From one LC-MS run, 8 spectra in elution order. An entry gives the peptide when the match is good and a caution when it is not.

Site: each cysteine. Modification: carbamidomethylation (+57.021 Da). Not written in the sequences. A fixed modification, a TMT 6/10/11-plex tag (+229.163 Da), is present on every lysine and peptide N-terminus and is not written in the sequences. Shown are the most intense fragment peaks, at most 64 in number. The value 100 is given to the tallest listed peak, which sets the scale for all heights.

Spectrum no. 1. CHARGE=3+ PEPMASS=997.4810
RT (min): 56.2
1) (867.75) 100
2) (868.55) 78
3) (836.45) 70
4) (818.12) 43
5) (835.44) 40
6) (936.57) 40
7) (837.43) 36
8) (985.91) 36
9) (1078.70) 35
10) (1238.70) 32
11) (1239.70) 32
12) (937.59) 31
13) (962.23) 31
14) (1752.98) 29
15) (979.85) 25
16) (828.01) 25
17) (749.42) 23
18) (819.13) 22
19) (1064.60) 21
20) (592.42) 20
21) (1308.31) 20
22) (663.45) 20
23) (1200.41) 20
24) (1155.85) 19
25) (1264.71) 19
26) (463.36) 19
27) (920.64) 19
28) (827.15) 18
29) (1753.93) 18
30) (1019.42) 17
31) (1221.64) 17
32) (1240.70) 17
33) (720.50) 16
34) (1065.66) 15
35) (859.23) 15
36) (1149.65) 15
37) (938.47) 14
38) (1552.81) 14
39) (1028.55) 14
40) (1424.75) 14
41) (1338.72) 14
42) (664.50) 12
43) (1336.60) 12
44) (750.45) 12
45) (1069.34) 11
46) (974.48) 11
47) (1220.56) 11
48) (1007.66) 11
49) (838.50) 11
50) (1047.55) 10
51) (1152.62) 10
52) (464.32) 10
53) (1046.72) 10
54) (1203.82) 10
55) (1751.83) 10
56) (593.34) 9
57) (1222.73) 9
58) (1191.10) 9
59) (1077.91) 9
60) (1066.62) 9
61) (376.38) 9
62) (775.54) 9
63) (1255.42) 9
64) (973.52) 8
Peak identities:
ion	m/z
y1+	376.38
y2+	463.36
y3+	592.42
y3+ M+1	593.34
y4+	663.45
y5+	720.50
b4+	749.42
b4+ M+1	750.45
b13-H2O++	818.12
b13++	827.15
y6+	835.44
b5+	836.45
b5+ M+1	837.43
b14-H2O++	867.75
y7+	936.57
y8+	1007.66
y9-NH3+	1047.55
y9+	1064.60
y9+ M+1	1065.66
y20++ or b19++	1077.91
y11-H2O+	1220.56
y11-NH3+	1221.64
y11-NH3+ M+1	1222.73
y11+	1238.70
b10+	1336.60
b14+	1751.83
First choice: ENEFSPTNSTSQTVSSGATN[Deamidated]GAESK as its M+1 isotope 0.90
PTMs: deamidation on N20
Formula: C117[13C]8H199N31[15N]2O51
Protein's organism: Homo sapiens
Order not shown by the fragments: E1-F4, P6-T10, S11-T13

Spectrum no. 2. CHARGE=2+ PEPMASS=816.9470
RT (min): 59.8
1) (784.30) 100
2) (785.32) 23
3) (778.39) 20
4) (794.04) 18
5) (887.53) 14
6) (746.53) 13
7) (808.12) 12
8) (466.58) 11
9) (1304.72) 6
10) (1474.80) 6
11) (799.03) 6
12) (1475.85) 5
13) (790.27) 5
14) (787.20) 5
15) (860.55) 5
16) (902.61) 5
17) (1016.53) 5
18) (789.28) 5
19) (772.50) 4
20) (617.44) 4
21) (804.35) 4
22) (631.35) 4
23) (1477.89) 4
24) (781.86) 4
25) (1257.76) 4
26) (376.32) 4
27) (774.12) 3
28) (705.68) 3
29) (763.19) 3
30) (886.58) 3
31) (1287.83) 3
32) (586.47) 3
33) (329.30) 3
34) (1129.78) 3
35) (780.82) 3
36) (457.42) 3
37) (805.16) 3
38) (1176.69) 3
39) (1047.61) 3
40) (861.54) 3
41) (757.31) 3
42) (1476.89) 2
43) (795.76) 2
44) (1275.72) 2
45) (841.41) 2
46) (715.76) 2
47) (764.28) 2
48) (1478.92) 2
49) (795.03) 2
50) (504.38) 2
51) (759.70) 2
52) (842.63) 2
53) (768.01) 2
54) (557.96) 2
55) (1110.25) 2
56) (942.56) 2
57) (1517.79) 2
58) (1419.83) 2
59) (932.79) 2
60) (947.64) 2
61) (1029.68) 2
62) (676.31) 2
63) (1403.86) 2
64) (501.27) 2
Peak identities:
ion	m/z
b1+	329.30
y1+	376.32
b2+	457.42
y6++	466.58
y2+	504.38
b3+	586.47
y3+	617.44
y4+	746.53
b5+	772.50
prec-H2O++	808.12
b6+	887.53
b7+	1016.53
y7-H2O+	1029.68
y7+	1047.61
y8+	1176.69
b9+	1257.76
y9+	1304.72
First choice: VQES[Formyl]ADELQK 0.90
PTMs: formylation on S4
Formula: C64[13C]8H119N15[15N]2O25
Protein's organism: Homo sapiens
Order not shown by the fragments: none

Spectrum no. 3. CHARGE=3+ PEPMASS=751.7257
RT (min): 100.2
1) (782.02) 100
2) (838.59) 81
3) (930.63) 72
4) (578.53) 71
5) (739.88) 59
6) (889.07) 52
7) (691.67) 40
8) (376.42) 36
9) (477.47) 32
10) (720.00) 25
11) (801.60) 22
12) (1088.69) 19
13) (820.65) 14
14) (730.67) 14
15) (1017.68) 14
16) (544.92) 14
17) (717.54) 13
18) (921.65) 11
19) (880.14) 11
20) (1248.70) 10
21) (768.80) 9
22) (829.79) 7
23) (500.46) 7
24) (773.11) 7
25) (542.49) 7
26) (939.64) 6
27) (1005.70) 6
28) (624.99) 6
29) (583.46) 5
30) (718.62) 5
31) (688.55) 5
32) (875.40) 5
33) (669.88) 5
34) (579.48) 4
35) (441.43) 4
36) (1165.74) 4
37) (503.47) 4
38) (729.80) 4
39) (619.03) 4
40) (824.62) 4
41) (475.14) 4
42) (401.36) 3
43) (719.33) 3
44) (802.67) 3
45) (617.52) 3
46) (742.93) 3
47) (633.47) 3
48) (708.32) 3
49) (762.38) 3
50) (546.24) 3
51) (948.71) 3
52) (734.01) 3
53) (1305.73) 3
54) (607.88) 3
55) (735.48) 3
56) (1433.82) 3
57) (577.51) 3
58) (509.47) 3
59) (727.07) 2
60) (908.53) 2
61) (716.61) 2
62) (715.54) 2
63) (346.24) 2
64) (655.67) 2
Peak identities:
ion	m/z
y1+	376.42
y2+	477.47
b2+	503.47
b8++	544.92
y3+	578.53
y3+ M+1	579.48
y8++	583.46
b3+	617.52
y9++	619.03
b9++	624.99
b4+	688.55
y4+	691.67
b11++	717.54
y11++	727.07
b12-H2O++	773.11
b12++	782.02
b5+	801.60
y5+	820.65
b13++	838.59
b14-H2O++	880.14
b14++	889.07
b15-H2O++	930.63
b15++	939.64
y6+	948.71
y7+	1005.70
b7+	1017.68
b8+	1088.69
y8+	1165.74
b9+	1248.70
b10+	1305.73
b11+	1433.82
First choice: CINALSEACGQEITTK 0.99
PTMs: only the fixed ones
Formula: C88[13C]8H163N23[15N]2O32S2
Protein's organism: Homo sapiens
Order not shown by the fragments: C1-I2, S6-E7

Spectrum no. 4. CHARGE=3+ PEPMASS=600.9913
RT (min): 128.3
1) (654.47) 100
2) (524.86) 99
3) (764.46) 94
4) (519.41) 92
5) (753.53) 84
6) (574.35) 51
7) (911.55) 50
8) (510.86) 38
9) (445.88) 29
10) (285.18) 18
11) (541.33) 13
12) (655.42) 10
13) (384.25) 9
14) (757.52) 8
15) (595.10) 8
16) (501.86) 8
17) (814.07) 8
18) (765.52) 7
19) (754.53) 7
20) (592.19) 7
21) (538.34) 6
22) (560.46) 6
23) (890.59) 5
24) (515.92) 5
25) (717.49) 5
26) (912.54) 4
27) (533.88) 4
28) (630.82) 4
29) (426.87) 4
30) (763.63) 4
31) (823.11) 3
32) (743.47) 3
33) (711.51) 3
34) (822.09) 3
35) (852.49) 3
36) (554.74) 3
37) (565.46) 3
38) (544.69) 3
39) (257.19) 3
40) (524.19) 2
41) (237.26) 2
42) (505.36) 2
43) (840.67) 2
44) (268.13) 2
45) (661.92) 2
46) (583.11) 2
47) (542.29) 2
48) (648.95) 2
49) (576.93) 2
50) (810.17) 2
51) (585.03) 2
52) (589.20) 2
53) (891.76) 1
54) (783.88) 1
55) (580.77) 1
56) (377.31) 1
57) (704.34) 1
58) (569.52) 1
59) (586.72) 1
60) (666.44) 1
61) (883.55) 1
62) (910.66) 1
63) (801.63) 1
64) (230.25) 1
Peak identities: nothing assigned
First choice: unassigned

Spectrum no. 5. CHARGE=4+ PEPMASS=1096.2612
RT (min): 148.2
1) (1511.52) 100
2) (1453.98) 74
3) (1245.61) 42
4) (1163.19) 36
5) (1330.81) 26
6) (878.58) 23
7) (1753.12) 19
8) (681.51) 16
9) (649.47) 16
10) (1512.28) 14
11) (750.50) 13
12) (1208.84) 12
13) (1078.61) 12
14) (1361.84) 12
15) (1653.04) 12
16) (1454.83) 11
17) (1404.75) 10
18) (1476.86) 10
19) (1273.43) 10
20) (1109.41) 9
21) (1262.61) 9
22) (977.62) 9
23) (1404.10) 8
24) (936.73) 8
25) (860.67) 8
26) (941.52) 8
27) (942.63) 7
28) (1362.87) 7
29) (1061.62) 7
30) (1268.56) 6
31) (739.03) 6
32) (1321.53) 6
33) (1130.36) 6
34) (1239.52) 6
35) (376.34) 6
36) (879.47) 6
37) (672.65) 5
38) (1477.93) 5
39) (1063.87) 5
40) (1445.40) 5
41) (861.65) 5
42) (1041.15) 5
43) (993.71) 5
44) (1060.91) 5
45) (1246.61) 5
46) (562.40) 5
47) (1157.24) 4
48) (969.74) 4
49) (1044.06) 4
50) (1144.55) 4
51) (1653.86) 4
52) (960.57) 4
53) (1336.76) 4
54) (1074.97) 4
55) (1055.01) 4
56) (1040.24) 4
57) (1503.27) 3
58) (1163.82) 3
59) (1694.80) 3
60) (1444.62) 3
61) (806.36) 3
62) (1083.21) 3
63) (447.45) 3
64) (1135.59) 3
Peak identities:
ion	m/z
y1+	376.34
y2+	447.45
y3+	562.40
y4+	649.47
y10++	681.51
y11++	739.03
y5+	750.50
y6+	878.58
y6+ M+1	879.47
b7+	941.52
y7-NH3+	960.57
y7+	977.62
b18++	993.71
b19++	1044.06
y8-NH3+	1061.62
y8+	1078.61
b22++	1208.84
b23++	1273.43
b24++	1330.81
y10+	1361.84
y10+ M+1	1362.87
b25++	1404.10
b26++	1453.98
y11+	1476.86
y11+ M+1	1477.93
b27++	1511.52
b29++	1653.04
b31++	1753.12
First choice: ADCPPGNPAPTSNHGPDATEAEEDFVDPWTVQTSS[Formyl]AK 0.75 or ADCPPGNPAPTSNHGPDATEAEEDFVDPWTVQTS[Formyl]SAK 0.15
Protein's organism: Homo sapiens

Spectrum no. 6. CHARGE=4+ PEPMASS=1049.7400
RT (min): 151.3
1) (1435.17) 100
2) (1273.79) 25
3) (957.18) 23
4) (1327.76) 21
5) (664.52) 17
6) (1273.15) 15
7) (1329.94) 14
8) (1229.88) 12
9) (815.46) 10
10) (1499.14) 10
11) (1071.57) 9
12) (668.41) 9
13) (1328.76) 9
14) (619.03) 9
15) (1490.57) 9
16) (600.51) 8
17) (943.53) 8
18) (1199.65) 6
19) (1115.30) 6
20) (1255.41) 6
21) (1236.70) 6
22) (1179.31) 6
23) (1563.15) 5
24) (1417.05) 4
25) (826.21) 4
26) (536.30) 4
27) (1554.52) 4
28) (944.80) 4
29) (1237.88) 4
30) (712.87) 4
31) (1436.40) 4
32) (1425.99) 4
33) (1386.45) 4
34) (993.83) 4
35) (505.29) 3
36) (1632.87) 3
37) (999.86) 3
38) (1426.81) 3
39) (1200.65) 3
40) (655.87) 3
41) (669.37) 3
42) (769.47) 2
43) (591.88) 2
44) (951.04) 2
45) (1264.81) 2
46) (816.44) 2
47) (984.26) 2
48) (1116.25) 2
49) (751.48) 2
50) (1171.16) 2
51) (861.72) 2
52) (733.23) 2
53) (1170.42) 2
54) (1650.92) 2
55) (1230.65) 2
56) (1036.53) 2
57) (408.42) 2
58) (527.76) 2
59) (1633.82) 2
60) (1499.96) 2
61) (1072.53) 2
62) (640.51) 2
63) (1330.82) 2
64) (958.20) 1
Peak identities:
ion	m/z
b3+	505.29
y10++	619.03
b9++	664.52
b4+	668.41
b4+ M+1	669.37
b5+	815.46
b5+ M+1	816.44
y15++	861.72
b6+	943.53
y25+++	957.18
b7+	1071.57
b7+ M+1	1072.53
y20++	1179.31
b8+	1199.65
b8+ M+1	1200.65
y21++	1229.88
y10+	1236.70
y22++ or b20++	1273.15
b9+	1327.76
b9+ M+1	1328.76
y23++	1329.94
y24++	1386.45
y25++	1435.17
y26-NH3++	1490.57
y26++	1499.14
First choice: GSMYM[Oxidation]QQQQPLLSTQDFNMAADIDPQNADVYHHR as its M+1 isotope 0.50 or GSMYM[Oxidation]QQQQPLLSTQDFNMAADIDPQN[Deamidated]ADVYHHR 0.20 or GSMYM[Oxidation]QQQQPLLSTQDFN[Deamidated]MAADIDPQNADVYHHR 0.15 or GSMYM[Oxidation]QQQQPLLSTQDFNMAADIDPQ[Deamidated]NADVYHHR 0.05
Protein's organism: Homo sapiens

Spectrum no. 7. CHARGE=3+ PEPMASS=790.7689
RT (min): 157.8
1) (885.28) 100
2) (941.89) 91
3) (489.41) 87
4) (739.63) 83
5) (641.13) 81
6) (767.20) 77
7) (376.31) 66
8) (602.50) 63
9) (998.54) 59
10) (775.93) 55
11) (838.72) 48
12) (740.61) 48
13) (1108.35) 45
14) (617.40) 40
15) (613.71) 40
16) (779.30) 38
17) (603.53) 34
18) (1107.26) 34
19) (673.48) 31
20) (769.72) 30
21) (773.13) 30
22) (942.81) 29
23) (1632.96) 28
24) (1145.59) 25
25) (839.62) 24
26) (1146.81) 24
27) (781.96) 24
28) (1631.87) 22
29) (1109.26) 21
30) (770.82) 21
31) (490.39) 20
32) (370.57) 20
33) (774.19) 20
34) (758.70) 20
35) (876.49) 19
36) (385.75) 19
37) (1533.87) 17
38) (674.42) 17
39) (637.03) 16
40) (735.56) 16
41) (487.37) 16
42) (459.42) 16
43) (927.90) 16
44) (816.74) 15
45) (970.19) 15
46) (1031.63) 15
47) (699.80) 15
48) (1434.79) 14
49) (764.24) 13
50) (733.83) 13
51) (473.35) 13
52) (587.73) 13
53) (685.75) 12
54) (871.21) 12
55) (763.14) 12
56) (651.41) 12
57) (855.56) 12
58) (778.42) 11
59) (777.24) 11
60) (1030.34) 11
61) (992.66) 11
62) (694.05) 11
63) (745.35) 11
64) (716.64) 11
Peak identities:
ion	m/z
y4++	370.57
y1+	376.31
a3+	459.42
b3+	487.37
y2+	489.41
y2+ M+1	490.39
y3+	602.50
y9++	613.71
b11-H2O++	651.41
b5+	673.48
b5+ M+1	674.42
y17+++	685.75
y11++	735.56
y4+	739.63
y4+ M+1	740.61
b13++	767.20
b14++	816.74
y5+	838.72
y5+ M+1	839.62
b15++	885.28
b16++	941.89
b9+	1145.59
b14+	1631.87
First choice: SAVGELS[Formyl]EDSSNVVHLIK 0.65 or S[Formyl]AVGELSEDSSNVVHLIK 0.05

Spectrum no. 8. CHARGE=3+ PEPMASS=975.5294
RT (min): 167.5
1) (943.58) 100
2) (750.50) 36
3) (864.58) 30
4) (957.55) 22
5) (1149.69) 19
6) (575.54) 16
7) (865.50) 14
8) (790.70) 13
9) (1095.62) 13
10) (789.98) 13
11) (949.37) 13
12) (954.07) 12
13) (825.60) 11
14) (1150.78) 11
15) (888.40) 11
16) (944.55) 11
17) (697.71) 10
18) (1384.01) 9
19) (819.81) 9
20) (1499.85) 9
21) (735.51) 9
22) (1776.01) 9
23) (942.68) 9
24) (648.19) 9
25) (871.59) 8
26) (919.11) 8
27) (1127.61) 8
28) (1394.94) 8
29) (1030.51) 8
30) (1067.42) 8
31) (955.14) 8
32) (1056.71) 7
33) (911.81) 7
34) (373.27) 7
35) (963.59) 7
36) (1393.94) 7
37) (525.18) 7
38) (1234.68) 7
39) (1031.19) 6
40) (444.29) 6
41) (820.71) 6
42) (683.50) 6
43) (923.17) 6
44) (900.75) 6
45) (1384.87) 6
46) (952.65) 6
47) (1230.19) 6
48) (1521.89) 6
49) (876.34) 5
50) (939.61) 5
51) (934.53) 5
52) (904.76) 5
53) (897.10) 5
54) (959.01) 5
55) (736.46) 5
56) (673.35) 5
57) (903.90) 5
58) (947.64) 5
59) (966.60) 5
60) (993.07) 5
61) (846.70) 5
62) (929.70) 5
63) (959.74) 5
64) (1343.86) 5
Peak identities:
ion	m/z
y8++	683.50
b4+	735.51
b4+ M+1	736.46
y11++	819.81
b6+	939.61
y15++	1067.42
y16++	1095.62
y18++	1234.68
b10+	1343.86
First choice: QVYDGFSFIGN[Deamidated]TGPYEVSKK 0.40 or QVYDGFSFIGNTGPYEVSKK as its M+1 isotope 0.10 or Q[Deamidated]VYDGFSFIGNTGPYEVSKK 0.05

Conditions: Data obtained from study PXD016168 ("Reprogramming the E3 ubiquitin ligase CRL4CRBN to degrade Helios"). Sample origin: Homo sapiens. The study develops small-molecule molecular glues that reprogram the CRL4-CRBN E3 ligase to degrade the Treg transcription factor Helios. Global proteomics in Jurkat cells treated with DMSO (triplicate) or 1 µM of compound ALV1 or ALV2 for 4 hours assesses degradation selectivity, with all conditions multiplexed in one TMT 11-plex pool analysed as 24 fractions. The sample: run type: fraction series; strain: Jurkat; material: cells; health: T-cell acute lymphoblastic leukemia cell line; time: 4 hours; tmt channels: vehicle (DMSO) x3, ALV1 1 µM, ALV2 1 µM; fraction: 18. Proteins were proteolysed with trypsin. How were the spectra acquired? On Orbitrap Fusion Lumos, using CID. Fragment tolerance: 0.5 m/z.